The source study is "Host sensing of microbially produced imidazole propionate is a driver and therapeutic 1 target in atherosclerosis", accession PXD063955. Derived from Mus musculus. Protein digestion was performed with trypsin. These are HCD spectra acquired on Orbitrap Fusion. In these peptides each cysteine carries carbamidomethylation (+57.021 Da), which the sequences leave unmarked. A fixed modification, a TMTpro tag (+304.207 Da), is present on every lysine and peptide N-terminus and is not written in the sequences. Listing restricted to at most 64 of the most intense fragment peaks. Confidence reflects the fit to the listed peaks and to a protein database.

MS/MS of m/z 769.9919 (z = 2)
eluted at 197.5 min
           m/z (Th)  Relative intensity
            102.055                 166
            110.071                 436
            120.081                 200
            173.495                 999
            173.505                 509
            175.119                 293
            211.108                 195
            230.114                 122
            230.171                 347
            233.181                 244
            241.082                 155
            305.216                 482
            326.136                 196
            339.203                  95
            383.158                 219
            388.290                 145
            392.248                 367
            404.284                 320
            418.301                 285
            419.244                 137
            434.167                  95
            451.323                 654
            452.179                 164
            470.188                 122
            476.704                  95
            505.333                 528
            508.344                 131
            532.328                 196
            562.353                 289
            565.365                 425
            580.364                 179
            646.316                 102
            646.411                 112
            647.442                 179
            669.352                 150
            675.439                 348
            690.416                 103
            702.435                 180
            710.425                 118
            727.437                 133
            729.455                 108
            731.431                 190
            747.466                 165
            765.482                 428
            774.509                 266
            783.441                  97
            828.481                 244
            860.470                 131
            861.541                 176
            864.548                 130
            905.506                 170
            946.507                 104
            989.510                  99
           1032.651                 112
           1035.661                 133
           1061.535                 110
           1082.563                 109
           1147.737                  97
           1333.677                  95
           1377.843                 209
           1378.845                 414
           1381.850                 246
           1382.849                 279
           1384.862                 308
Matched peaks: 305.216 cleaved tag, 392.248 b1, 451.323 y1, 505.333 b2, 508.344 y2, 562.353 b3, 565.365 y3, 647.442 a4, 675.439 b4, 747.466 y5-H2O, 765.482 y5, 774.509 b5, 861.541 b6, 864.548 y6, 1147.737 y9
Assignment: SLGLVSLGGK 0.99
Modified residues: only the fixed ones | Elemental formula: C57[13C]14H125N13[15N]4O19 | Theoretical neutral mass: 1537.9689 Da | Precursor mass error: +0.2 ppm | Cleavages seen: 9 of 9 | Protein match: Serpin H1 (Serpinh1, P19324) | Precursor neutral mass: 1537.969 Da | Stretches of unproven order: none